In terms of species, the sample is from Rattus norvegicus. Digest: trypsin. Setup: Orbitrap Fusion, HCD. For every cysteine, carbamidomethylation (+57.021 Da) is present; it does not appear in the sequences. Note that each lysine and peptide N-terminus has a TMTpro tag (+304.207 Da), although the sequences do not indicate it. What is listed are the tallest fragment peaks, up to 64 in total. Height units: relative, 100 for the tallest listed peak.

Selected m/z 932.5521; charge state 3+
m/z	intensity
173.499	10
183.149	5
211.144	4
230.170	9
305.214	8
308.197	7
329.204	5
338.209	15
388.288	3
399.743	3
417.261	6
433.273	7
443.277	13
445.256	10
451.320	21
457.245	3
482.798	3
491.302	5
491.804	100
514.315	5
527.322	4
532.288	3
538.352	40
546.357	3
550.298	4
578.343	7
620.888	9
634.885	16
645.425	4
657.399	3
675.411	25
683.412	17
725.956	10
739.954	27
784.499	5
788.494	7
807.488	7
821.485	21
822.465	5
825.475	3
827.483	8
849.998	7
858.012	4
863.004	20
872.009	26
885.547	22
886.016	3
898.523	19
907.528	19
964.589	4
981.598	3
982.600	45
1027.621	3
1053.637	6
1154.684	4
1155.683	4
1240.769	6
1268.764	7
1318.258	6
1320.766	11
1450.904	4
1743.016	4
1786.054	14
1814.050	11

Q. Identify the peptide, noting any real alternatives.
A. QLVRPEQLPIYTAPPLHSK
Match confidence: near certain
Lower-ranked matches: -

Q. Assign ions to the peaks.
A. 491.804 y6(2+) | 982.600 y6 | 538.352 y2 | 739.954 b10(2+) | 872.009 b12(2+) | 675.411 y3 | 885.547 y5 | 451.320 y1 | 821.485 b11(2+) | 863.004 b12-H2O(2+) | 907.528 b13(2+) | 898.523 b13-H2O(2+) | 683.412 b9(2+) | 634.885 b8(2+) | 338.209 y3(2+) | 1786.054 a13 | 443.277 y5(2+) | 1814.050 b13 | 445.256 internal-PPLH | 305.214 whole tag | 308.197 internal-PPL | 788.494 y4 | 578.343 b7(2+) | 433.273 b1 | 1268.764 b8 | 1053.637 y7 | 1240.769 a8 | 329.204 y3-H2O(2+) | 514.315 b6(2+) | 784.499 b4-NH3 | 183.149 internal-LP-CO | 964.589 y6-H2O | 527.322 y7(2+) | 1743.016 b12 | 211.144 internal-LP | 1155.683 b7 | 1154.684 y8 | 645.425 b3 | 482.798 y6-H2O(2+) | 546.357 b2 | 532.288 internal-PPLHS | 657.399 y3-H2O | 1027.621 b6

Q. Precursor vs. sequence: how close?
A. Theoretical m/z 932.5524; mass error -0.4 ppm.

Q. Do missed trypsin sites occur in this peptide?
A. No missed cleavages.